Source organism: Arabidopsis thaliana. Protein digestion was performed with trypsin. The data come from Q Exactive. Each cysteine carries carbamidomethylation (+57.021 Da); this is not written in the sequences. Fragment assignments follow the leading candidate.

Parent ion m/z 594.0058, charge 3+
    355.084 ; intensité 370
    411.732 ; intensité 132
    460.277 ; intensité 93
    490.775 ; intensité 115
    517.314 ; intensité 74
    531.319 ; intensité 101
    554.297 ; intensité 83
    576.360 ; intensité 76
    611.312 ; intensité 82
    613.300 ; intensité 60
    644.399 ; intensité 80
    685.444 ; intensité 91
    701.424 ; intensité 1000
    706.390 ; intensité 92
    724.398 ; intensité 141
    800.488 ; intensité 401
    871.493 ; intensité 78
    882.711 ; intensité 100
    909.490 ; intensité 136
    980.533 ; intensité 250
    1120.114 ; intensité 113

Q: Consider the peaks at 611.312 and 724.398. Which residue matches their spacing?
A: A residue mass of 113.084, that of leucine or isoleucine (L/I), matches the observed gap of 113.086.

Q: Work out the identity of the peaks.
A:
* 460.277 = y4
* 531.319 = y5 +A
* 644.399 = y6 +L
* 701.424 = y7 +G
* 800.488 = y8 +V
* 706.390 = y15++
* 554.297 = b6
* 611.312 = b7 +G
* 724.398 = b8 +I
* 909.490 = b10 +AN
* 980.533 = b11 +A

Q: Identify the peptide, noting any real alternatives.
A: TGPLGQGIANAVGLALAEK
Probability: 99%

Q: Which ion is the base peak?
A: m/z 701.424 = y7; the last 7 residues (GLALAEK), charge 1+.